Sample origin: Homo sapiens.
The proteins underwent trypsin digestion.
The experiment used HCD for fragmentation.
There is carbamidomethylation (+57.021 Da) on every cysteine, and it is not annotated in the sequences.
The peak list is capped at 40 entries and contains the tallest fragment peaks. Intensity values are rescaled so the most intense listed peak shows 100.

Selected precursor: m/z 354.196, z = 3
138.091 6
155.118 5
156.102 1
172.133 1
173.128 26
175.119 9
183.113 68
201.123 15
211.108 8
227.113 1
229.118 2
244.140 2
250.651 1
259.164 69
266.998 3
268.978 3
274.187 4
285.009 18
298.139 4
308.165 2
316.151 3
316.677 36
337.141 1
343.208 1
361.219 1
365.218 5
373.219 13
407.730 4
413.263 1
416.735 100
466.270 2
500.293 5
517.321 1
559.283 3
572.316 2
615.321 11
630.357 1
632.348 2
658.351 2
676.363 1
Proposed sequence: EVSLDSRVR
How sure: 99%
Alternative assignments: none close
Share of listed intensity explained: 66%; Stretches of unproven order: S6-R7
Identified fragments:
175.119  y1
274.187  y2
517.321  y4
259.164  y4^2
632.348  y5
316.677  y5^2
373.219  y6^2
416.735  y7^2
466.270  y8^2
229.118  b2
316.151  b3
413.263  y3-17
500.293  y4-17
250.651  y4-17^2
615.321  y5-17
308.165  y5-17^2
407.730  y7-18^2
211.108  b2-18
298.139  b3-18
201.123  a2
244.140  int(SR)
343.208  int(SRV)